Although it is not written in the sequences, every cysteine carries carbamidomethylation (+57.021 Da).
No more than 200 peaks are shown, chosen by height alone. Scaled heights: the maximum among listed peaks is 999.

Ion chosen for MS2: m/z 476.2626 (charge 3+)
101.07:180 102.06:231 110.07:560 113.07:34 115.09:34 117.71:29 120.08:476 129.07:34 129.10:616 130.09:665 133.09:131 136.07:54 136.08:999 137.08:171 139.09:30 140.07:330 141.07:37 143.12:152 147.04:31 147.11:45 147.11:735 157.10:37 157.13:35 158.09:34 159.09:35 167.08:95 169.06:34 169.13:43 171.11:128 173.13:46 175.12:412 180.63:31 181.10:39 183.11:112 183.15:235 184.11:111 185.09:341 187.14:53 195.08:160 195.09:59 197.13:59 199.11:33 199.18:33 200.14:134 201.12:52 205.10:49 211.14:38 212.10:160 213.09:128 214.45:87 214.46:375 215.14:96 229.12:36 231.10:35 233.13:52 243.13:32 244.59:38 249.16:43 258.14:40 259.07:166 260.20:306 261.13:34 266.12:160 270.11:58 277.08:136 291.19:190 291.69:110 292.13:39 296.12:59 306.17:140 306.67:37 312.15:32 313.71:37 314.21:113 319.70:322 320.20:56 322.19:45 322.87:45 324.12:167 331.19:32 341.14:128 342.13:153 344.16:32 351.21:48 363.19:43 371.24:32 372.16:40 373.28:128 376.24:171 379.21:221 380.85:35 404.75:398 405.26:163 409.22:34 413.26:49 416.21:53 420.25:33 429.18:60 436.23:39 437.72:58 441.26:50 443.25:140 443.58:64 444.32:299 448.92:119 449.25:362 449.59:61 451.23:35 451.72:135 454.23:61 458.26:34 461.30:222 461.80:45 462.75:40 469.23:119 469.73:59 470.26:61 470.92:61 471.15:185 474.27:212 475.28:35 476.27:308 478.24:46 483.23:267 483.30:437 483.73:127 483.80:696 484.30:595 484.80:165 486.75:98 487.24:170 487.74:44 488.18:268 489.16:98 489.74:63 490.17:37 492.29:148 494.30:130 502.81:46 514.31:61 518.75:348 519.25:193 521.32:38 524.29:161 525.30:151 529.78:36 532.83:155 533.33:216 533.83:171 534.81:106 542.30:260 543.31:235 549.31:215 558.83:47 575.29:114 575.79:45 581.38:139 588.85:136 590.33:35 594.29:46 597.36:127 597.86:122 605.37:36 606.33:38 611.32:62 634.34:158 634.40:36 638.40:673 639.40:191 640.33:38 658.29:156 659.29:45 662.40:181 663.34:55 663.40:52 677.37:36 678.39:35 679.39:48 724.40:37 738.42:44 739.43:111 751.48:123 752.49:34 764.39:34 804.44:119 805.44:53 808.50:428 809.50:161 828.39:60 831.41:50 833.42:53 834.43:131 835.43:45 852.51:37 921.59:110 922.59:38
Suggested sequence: QTEM[Oxidation]LGLGHAILK
Certainty: 99%
Chemical formula: C62H107N17O19S
Monoisotopic mass: 1425.7650 Da
Error: +0.7 ppm
Backbone bonds with an ion: 10 of 12
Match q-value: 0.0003
Measured neutral mass: 1425.766 Da
Stretches of unproven order: Q1-E3
Annotation:
147.11: y1
260.20: y2
373.28: y3
187.14: y3^2+
444.32: y4
581.38: y5
291.19: y5^2+
638.40: y6
319.70: y6^2+
751.48: y7
376.24: y7^2+
808.50: y8
404.75: y8^2+
921.59: y9
461.30: y9^2+
534.81: y10^2+
129.10: y1-18
130.09: y1-17
502.81: y10-64^2+
590.33: y11-18^2+
212.10: b2-18
213.09: b2-17
341.14: b3-18
342.13: b3-17
488.18: b4-18
489.16: b4-17
658.29: b6-18
828.39: b8-18
483.23: b9-18^2+
518.75: b10-18^2+
575.29: b11-18^2+
101.07: a1
470.26: precursor-18^3+
266.12: int GHA
322.19: int HAI
379.21: int LGHA
102.06: E immonium
110.07: H immonium
291.69: y5^2+ 13C
320.20: y6^2+ 13C
405.26: y8^2+ 13C
461.80: y9^2+ 13C
483.73: b9-18^2+ 13C
490.17: b4-17 13C
519.25: b10-18^2+ 13C
575.79: b11-18^2+ 13C
639.40: y6 13C
659.29: b6-18 13C
809.50: y8 13C
922.59: y9 13C
Likely co-fragmented peptide: RVGGATYQVPIEVRPVR (4+, m/z 475.02): y1 175.12, y3 371.24, b5 441.26, b6 542.30, b8 833.42

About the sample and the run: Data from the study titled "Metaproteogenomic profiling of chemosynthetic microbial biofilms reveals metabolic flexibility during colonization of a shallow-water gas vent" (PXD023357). Experimental condition: organism: microbial mat metagenome (Epsilon- and Gammaproteobacteria); material: filamentous microbial biofilm; setting: shallow-water marine gas vent, about 3 m depth; extract: total protein, Laemmli buffer and urea, in-gel trypsin digest; method: label-free nanoLC-MS/MS, C18, Q Exactive HF, data-dependent acquisition. Cleaved with trypsin.